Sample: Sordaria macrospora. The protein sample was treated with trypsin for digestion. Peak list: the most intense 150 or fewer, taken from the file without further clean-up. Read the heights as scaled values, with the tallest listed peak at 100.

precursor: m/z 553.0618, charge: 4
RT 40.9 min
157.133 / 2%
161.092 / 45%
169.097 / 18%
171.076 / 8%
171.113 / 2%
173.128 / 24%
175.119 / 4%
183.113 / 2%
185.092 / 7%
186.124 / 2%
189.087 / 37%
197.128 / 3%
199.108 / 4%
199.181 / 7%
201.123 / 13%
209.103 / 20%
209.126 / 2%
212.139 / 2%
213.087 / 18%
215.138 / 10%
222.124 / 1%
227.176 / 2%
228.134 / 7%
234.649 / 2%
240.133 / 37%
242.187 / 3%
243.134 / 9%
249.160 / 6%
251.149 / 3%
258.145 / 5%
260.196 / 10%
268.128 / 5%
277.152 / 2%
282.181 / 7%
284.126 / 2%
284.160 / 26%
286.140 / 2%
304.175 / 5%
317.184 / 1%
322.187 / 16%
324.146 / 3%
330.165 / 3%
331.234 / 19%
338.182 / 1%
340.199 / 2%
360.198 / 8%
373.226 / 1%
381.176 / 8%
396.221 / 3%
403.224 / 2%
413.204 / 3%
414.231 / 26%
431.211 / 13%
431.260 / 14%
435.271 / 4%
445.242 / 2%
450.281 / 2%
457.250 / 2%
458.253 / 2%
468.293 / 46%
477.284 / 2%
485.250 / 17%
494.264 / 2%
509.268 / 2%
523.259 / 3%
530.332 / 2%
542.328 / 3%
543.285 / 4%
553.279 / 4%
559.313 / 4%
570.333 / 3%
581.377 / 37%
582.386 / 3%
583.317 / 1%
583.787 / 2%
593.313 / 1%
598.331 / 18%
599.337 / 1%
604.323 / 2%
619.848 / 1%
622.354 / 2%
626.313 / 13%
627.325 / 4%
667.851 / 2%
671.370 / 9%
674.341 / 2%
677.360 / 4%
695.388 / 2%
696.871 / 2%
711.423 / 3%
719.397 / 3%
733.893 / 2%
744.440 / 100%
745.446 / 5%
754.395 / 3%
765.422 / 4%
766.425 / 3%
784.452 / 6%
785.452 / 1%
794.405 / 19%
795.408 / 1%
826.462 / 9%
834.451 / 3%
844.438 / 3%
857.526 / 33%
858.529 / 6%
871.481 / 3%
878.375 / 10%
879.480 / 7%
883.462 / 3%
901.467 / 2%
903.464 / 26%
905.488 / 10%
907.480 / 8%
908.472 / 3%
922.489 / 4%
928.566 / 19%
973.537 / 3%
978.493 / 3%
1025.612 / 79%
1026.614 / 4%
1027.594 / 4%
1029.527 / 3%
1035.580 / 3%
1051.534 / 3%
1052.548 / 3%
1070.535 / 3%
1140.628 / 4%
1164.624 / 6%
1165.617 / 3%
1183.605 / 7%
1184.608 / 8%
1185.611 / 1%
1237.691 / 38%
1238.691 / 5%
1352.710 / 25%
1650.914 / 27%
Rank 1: TSLEKPTSKPDPAIYLHALK, probability 99%
Monoisotopic mass: 2208.2154 Da
Precursor error: +1.2 ppm
Bond coverage: 14 of 19
Source protein: Uncharacterized protein (SMACR_02584, A0A8S8ZY91)
Measured neutral mass: 2208.218 Da
Specificity: one end was not made by the enzyme
Ions assigned: [(161.092, "a2"), (169.097, "internal PA"), (171.076, "b2-H2O"), (171.113, "internal PT-CO"), (173.128, "internal SL-CO"), (183.113, "internal SL-H2O"), (185.092, "internal PD-CO"), (189.087, "b2"), (199.108, "internal PT"), (201.123, "internal SL"), (209.103, "internal HA"), (213.087, "internal PD"), (215.138, "internal LE-CO"), (234.649, "y4^2"), (240.133, "internal EK-H2O"), (242.187, "y2-H2O"), (243.134, "internal LE"), (249.160, "internal IY-CO"), (251.149, "internal LH"), (258.145, "internal EK"), (260.196, "y2"), (268.128, "internal PTS-H2O"), (277.152, "internal IY"), (282.181, "internal PAI"), (284.126, "internal DPA"), (284.160, "b3-H2O"), (286.140, "internal PTS"), (317.184, "internal TSK"), (322.187, "internal LHA"), (330.165, "internal SLE"), (331.234, "y3"), (381.176, "internal PDPA"), (413.204, "b4-H2O"), (414.231, "internal KPTS"), (431.211, "b4"), (435.271, "internal LHAL"), (445.242, "internal PAIY"), (450.281, "y4-H2O"), (468.293, "y4"), (485.250, "internal YLHA"), (494.264, "internal PDPAI"), (559.313, "b5"), (581.377, "y5"), (582.386, "y5 iso1"), (626.313, "internal PTSKPD"), (667.851, "b13-H2O^2"), (695.388, "internal PAIYLH"), (744.440, "y6"), (745.446, "y6 iso1"), (844.438, "b8"), (857.526, "y7"), (858.529, "y7 iso1"), (871.481, "b16^2"), (928.566, "y8"), (1025.612, "y9"), (1026.614, "y9 iso1"), (1140.628, "y10"), (1184.608, "b11"), (1185.611, "b11 iso1"), (1237.691, "y11"), (1238.691, "y11 iso1"), (1352.710, "b13"), (1650.914, "y15")]